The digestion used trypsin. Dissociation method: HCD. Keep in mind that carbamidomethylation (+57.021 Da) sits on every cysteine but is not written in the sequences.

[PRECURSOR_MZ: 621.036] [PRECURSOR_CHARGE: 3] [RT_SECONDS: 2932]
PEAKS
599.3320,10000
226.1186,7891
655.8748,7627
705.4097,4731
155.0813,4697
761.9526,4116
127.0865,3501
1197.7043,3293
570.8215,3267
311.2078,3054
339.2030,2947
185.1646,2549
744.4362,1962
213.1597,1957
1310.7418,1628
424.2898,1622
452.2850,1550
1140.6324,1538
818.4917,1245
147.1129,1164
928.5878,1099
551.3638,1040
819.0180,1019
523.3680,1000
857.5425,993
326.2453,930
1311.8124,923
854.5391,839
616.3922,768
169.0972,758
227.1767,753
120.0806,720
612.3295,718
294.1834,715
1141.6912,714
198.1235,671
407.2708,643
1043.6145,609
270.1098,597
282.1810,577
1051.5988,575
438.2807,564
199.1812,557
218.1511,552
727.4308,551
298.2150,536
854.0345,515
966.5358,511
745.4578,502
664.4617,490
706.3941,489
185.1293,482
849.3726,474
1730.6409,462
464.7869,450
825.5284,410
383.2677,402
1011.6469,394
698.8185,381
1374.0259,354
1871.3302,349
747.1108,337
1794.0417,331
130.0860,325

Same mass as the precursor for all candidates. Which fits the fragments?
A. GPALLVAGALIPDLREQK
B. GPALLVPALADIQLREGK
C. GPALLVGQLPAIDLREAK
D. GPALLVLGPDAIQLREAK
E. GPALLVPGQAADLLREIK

The peptide is GPALLVLGPDAIQLREAK (D). In terms of matched b and y ions, the counts are 11 for A, 11 for B, 12 for C, 16 for D and 11 for E.

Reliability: 99%
Assignments: y1 +K at 147.1129 | y2 +A at 218.1511 | y6 at 744.4362 | y8++ +AI at 464.7869 | y10 +PD at 1140.6324 | y10++ at 570.8215 | y11++ +G at 599.3320 | y12 +L at 1310.7418 | y12++ at 655.8748 | y13++ +V at 705.4097 | y14++ +L at 761.9526 | y15++ +L at 818.4917 | b2 +GP at 155.0813 | b3 +A at 226.1186 | b4 +L at 339.2030 | b5 +L at 452.2850 | y1-NH3 at 130.0860 | a2 at 127.0865 | a3 at 198.1235 | a4 at 311.2078 | a5 at 424.2898 | int. PA at 169.0972 | int. AL at 185.1293 | int. LV-CO at 185.1646 | int. LL-CO at 199.1812 | int. LV at 213.1597 | int. LL at 227.1767 | int. GPD at 270.1098 | int. PAL at 282.1810 | int. ALL at 298.2150 | int. LLV at 326.2453 | int. LVLG at 383.2677